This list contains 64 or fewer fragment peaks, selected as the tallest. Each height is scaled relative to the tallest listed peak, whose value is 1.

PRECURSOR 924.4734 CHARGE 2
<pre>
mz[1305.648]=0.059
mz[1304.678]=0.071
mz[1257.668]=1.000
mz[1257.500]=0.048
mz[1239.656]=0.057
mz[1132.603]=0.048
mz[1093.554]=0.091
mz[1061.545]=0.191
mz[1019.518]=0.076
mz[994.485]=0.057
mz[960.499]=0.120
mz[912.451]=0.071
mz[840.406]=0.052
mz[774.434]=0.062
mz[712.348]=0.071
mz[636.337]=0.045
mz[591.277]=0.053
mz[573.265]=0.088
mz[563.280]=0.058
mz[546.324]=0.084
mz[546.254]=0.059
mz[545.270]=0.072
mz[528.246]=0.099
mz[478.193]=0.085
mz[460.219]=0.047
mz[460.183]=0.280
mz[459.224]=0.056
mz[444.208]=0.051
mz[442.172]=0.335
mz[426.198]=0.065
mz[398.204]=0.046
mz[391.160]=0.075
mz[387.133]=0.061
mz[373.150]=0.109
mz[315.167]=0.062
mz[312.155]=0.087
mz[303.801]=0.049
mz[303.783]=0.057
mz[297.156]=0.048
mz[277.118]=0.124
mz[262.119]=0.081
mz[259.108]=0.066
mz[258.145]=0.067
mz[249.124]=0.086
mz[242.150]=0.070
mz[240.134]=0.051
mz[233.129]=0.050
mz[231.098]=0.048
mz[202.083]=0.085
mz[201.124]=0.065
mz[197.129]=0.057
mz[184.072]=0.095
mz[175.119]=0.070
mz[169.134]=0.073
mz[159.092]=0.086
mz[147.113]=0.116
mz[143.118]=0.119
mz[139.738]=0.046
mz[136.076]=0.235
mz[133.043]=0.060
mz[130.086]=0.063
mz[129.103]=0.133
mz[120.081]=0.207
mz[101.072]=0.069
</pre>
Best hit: EFNSLPVTGELDQATVK - confident, 99%
Formula: C81H130N20O29
Monoisotopic mass: 1846.9313 Da
Precursor mass error: +0.5 ppm
Measured neutral mass: 1846.932 Da
Peptide ends: one end was not made by the enzyme
Residues whose order the peaks leave open: E1-F2, P6-V7, G9-E10, L11-D12, Q13-V16
Assignments:
<pre>
mz[1305.648]=0.059 = unassigned
mz[1304.678]=0.071 = unassigned
mz[1257.668]=1.000 = y12
mz[1257.500]=0.048 = unassigned
mz[1239.656]=0.057 = y12-H2O
mz[1132.603]=0.048 = unassigned
mz[1093.554]=0.091 = unassigned
mz[1061.545]=0.191 = y10
mz[1019.518]=0.076 = unassigned
mz[994.485]=0.057 = unassigned
mz[960.499]=0.120 = y9
mz[912.451]=0.071 = unassigned
mz[840.406]=0.052 = unassigned
mz[774.434]=0.062 = y7
mz[712.348]=0.071 = unassigned
mz[636.337]=0.045 = unassigned
mz[591.277]=0.053 = b5
mz[573.265]=0.088 = b5-H2O
mz[563.280]=0.058 = a5
mz[546.324]=0.084 = y5
mz[546.254]=0.059 = unassigned
mz[545.270]=0.072 = unassigned
mz[528.246]=0.099 = unassigned
mz[478.193]=0.085 = b4
mz[460.219]=0.047 = unassigned
mz[460.183]=0.280 = b4-H2O
mz[459.224]=0.056 = unassigned
mz[444.208]=0.051 = unassigned
mz[442.172]=0.335 = unassigned
mz[426.198]=0.065 = unassigned
mz[398.204]=0.046 = unassigned
mz[391.160]=0.075 = b3
mz[387.133]=0.061 = unassigned
mz[373.150]=0.109 = b3-H2O
mz[315.167]=0.062 = internal-NSL
mz[312.155]=0.087 = unassigned
mz[303.801]=0.049 = unassigned
mz[303.783]=0.057 = unassigned
mz[297.156]=0.048 = internal-NSL-H2O
mz[277.118]=0.124 = b2
mz[262.119]=0.081 = internal-FN
mz[259.108]=0.066 = b2-H2O
mz[258.145]=0.067 = internal-VTG
mz[249.124]=0.086 = a2
mz[242.150]=0.070 = unassigned
mz[240.134]=0.051 = internal-VTG-H2O
mz[233.129]=0.050 = unassigned
mz[231.098]=0.048 = unassigned
mz[202.083]=0.085 = internal-NS
mz[201.124]=0.065 = internal-SL
mz[197.129]=0.057 = internal-PV
mz[184.072]=0.095 = internal-NS-H2O
mz[175.119]=0.070 = unassigned
mz[169.134]=0.073 = internal-PV-CO
mz[159.092]=0.086 = unassigned
mz[147.113]=0.116 = y1
mz[143.118]=0.119 = unassigned
mz[139.738]=0.046 = unassigned
mz[136.076]=0.235 = unassigned
mz[133.043]=0.060 = unassigned
mz[130.086]=0.063 = y1-NH3
mz[129.103]=0.133 = y1-H2O
mz[120.081]=0.207 = immonium F
mz[101.072]=0.069 = immonium Q
</pre>

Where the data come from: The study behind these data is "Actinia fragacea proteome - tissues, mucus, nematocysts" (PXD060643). Species of origin: Actinia fragacea. Sample details: extract: SDT buffer protein extract, trypsin digest. Enzymatic digestion was performed using trypsin. Fragmentation: HCD; instrument: Q Exactive HF.